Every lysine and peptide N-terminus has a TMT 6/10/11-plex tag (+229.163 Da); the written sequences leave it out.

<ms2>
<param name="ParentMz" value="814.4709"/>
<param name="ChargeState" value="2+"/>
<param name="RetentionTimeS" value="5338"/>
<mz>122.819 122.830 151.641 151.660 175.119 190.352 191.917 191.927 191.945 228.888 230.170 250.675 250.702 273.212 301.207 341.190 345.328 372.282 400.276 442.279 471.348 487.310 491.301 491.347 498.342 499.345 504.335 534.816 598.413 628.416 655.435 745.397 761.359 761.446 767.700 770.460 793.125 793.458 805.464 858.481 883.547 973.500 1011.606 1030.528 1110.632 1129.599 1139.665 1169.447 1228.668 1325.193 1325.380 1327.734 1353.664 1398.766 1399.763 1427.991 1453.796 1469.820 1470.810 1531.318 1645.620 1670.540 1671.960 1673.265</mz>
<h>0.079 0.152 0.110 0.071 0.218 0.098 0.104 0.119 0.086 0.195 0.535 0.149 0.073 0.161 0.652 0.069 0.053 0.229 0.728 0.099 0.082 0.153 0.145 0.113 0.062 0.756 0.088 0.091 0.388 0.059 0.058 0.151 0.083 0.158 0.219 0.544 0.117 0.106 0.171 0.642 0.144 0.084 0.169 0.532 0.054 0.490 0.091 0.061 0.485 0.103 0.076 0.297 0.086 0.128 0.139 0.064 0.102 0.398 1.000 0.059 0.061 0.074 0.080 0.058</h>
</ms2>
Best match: AVVVGDLQGASQVR
Certainty: confident, 99%
Other possibilities: -
Molecular formula: C67[13C]4H123N20[15N]O22
Share of listed intensity explained: 59%
Cleavages seen: 10 of 13
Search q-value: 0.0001
Protein: Probable septum site-determining protein MinC (minC, A0A0E3D0Z0)
Species: Lacticaseibacillus rhamnosus
Neutral mass: 1626.927 Da
Residues the ladder does not order: G9-A10, S11-V13
Peak identities: 175.119 (y(1)); 745.397 (y(7)); 858.481 (y(8)); 973.500 (y(9)); 1030.528 (y(10)); 1129.599 (y(11)); 1228.668 (y(12)); 1327.734 (y(13)); 301.207 (b(1)); 400.276 (b(2)); 499.345 (b(3)); 598.413 (b(4)); 655.435 (b(5)); 770.460 (b(6)); 883.547 (b(7)); 1011.606 (b(8)); 1139.665 (b(10)); 273.212 (a(1)); 372.282 (a(2)); 471.348 (a(3)); 805.464 (parent-H2O++); 230.170 (cleaved tag)

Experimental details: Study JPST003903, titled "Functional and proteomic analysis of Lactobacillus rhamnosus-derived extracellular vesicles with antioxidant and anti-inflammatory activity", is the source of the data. Sample from Lacticaseibacillus rhamnosus. Recorded for this sample: strain: BS-Pro-8 (KCTC 15876BP); material: bacterial vesicles (extracellular vesicles and cell-derived vesicles, pooled); method: TMT 6-plex, nano-LC C18, Orbitrap Exploris 480; tmt channels: extracellular vesicles and cell-derived vesicles. Digestion: trypsin. Fragmentation by HCD.